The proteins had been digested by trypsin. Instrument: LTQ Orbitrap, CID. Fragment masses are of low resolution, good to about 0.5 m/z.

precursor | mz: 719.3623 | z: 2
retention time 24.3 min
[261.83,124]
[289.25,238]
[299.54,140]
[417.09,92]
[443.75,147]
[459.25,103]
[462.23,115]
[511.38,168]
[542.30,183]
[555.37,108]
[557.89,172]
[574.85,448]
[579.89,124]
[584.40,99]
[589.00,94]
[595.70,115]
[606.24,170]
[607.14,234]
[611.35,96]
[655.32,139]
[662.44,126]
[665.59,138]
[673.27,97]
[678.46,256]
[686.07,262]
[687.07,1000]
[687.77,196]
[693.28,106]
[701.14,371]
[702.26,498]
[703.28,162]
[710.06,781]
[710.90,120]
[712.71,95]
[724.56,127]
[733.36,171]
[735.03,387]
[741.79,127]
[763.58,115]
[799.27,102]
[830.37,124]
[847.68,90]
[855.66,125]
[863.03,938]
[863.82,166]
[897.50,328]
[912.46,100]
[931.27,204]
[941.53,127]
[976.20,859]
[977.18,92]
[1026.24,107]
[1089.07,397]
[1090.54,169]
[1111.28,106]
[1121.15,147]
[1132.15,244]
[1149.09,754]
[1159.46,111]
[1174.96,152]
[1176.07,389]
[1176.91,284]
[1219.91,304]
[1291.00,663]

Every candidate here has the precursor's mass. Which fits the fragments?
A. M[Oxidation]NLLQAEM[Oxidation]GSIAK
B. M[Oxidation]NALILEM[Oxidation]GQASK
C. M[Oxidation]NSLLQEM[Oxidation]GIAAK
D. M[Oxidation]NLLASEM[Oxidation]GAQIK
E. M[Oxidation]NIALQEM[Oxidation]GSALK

C; M[Oxidation]NSLLQEM[Oxidation]GIAAK.

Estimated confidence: 0.99
Fragment annotation: 606.24: y6, 735.03: y7, 863.03: y8, 976.20: y9, 261.83: b2, 574.85: b5, 1149.09: b10, 443.75: b4-18, 557.89: b5-17, 686.07: b6-17, 1132.15: b10-17, 589.00: y6-17 or y11^2, 710.06: precursor-18^2, 977.18: y9 isotope